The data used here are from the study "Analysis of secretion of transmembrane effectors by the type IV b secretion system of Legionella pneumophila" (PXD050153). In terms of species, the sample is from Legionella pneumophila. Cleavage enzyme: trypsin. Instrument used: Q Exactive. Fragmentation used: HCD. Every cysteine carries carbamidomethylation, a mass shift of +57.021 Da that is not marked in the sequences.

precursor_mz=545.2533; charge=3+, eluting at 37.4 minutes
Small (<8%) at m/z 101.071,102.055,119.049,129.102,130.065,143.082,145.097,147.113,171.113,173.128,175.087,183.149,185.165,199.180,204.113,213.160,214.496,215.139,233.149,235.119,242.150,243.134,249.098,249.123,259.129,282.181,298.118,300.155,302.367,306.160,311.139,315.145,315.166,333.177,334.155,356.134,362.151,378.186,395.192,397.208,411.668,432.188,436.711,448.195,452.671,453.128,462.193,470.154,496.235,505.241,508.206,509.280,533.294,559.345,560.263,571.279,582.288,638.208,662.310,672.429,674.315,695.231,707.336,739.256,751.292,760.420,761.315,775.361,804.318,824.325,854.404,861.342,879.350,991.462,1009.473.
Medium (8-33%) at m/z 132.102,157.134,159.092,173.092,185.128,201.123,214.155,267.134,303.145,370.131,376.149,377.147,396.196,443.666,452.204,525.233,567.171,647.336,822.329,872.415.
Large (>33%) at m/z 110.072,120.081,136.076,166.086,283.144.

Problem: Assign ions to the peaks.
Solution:
166.086: y1 +F
303.145: y2 +H
432.188: y3 +E
674.315: y5 +LE
775.361: y6 +T
872.415: y7 +P
436.711: y7++
1009.473: y8 +H
505.241: y8++
662.310: y10++ +WQ
311.139: b2 +YF
854.404: y7-H2O
991.462: y8-H2O
496.235: y8-H2O++
560.263: y9-H2O++
283.144: a2
215.139: internal-TL
235.119: internal-HP
243.134: internal-LE
306.160: internal-FW-CO
315.145: internal-WQ
334.155: internal-FW
452.204: internal-WQH
707.336: internal-PTLEEH
101.071: Q immonium
102.055: E immonium
110.072: H immonium
120.081: F immonium
136.076: Y immonium
159.092: W immonium

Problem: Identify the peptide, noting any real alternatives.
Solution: YFWQHPTLEEHF [confident]

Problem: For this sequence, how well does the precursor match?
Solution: The theoretical m/z is 545.2527, which gives an error of +1.2 ppm.

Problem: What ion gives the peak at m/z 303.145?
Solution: At m/z 303.145 the ion is y2, which denotes the last 2 residues (HF), charge 1+.

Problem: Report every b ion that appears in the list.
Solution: b2.